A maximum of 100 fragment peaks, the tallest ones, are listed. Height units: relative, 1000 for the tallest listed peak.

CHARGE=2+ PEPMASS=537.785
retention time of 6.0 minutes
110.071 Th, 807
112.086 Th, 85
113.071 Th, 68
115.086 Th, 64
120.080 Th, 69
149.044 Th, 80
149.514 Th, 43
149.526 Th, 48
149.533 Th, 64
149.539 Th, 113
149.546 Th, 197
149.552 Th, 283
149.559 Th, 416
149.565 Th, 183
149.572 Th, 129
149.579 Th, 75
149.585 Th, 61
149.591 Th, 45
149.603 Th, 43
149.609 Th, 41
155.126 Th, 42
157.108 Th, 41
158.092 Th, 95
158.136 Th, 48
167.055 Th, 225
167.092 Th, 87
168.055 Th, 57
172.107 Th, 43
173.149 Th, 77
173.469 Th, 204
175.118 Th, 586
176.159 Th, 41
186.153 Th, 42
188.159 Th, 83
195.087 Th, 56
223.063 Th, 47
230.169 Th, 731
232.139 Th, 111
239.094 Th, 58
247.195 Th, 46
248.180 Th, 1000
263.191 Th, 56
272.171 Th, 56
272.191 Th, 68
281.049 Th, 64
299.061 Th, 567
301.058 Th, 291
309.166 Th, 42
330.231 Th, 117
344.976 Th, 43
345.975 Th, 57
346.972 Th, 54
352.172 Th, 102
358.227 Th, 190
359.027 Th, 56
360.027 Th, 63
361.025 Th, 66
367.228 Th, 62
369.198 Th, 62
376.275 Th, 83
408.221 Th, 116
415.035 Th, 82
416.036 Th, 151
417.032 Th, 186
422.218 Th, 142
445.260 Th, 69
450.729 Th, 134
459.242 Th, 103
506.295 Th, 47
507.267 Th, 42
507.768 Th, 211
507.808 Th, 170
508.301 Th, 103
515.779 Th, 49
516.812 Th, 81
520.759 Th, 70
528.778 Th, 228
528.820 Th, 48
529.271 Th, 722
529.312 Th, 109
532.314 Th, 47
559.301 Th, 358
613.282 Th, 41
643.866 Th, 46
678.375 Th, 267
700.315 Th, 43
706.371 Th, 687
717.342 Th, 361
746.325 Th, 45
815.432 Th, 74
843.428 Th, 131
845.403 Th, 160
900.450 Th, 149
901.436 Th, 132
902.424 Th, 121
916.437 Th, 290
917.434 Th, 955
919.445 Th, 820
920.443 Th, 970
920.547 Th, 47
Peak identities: 175.118: y1 +R, 232.139: y2 +G, 369.198: y3 +H, 717.342: y6 +SNF, 358.227: b1 +[+229.1629]-Q, 445.260: b2 +S, 559.301: b3 +N, 706.371: b4 +F, 843.428: b5 +H, 422.218: b5^2+, 900.450: b6 +G, 450.729: b6^2+, 157.108: y1-H2O, 158.092: y1-NH3, 352.172: y3-NH3, 613.282: y5-NH3, 700.315: y6-NH3, 330.231: a1, 678.375: a4, 815.432: a5, 528.778: parent-H2O^2+, 529.271: parent-NH3^2+, 110.071: H immonium, 112.086: R-NH3 immonium, 120.080: F immonium, 230.169: intact tag
Leading candidate: [+229.1629]-QSNFHGR
Assignment confidence: near certain
Other possibilities: none
Modified residues: a TMT 6/10/11-plex tag on the N-terminus | Calculated mass: 1073.5569 Da | Matched intensity: 37% | Bonds covered: 6 of 6 | Taxon: Chaetomium thermophilum | Measured neutral mass: 1073.555 Da

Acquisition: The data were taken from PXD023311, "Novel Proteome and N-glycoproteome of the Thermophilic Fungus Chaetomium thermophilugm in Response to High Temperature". Sampled organism(s): Thermochaetoides thermophila. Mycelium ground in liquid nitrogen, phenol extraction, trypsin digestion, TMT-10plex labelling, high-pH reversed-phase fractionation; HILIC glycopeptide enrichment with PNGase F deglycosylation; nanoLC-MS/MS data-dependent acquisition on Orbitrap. Recorded for this sample: strain: CGMCC 3.17990; material: mycelium; medium: CCM medium; time: 3 days growth; temperature: 30, 50 and 55 °C mixed in one TMT set; fraction: 17. The protease used was trypsin. For these measurements the instrument was Q Exactive Plus and fragmentation was done by HCD.